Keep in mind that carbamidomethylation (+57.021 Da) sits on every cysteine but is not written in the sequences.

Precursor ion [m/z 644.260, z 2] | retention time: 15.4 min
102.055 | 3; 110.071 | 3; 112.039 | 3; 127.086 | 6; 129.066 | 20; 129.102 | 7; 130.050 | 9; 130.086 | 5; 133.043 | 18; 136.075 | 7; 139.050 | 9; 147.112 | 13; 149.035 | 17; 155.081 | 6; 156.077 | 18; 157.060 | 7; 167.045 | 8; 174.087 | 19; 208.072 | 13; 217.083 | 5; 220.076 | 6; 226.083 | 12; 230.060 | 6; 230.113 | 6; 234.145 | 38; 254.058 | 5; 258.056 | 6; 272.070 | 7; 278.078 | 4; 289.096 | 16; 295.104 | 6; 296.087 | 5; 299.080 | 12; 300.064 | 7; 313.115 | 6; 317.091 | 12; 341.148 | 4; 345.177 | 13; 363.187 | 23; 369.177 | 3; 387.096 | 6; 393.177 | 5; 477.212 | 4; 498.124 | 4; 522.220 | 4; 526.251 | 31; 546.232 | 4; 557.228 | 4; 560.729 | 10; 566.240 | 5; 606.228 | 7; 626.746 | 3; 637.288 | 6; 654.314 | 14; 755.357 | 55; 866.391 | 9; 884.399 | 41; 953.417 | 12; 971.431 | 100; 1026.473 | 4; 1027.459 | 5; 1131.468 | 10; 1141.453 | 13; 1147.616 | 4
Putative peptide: [+42.0106]-NCSETQYESK [99%]
Chemical formula: C51H78N14O23S | Calculated monoisotopic mass: 1286.5085 Da | Bonds covered: 9 of 9 | From protein: 14-3-3 protein gamma (YWHAG, P61981) | Residues: 111-120 | Stretches of unproven order: none
Peak assignments: 102.055 imm(E), 129.066 a(1), 129.102 y(1)-H2O, 130.086 y(1)-NH3, 133.043 imm(C(cam)), 136.075 imm(Y), 147.112 y(1), 157.060 b(1), 217.083 internal SE, 230.113 internal TQ, 234.145 y(2), 289.096 a(2), 299.080 b(2)-H2O, 300.064 b(2)-NH3, 317.091 b(2), 345.177 y(3)-H2O, 363.187 y(3), 369.177 y(6)-H2O 2+, 387.096 b(3)-NH3, 393.177 internal TQY, 477.212 y(8)-H2O 2+, 522.220 internal ETQY, 526.251 y(4), 557.228 y(9)-H2O 2+, 566.240 y(9) 2+, 637.288 y(5)-NH3, 654.314 y(5), 755.357 y(6), 866.391 y(7)-H2O, 884.399 y(7), 953.417 y(8)-H2O, 971.431 y(8), 1131.468 y(9)

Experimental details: The material is from Homo sapiens. Proteolysis was carried out with trypsin. Fragmentation method: HCD.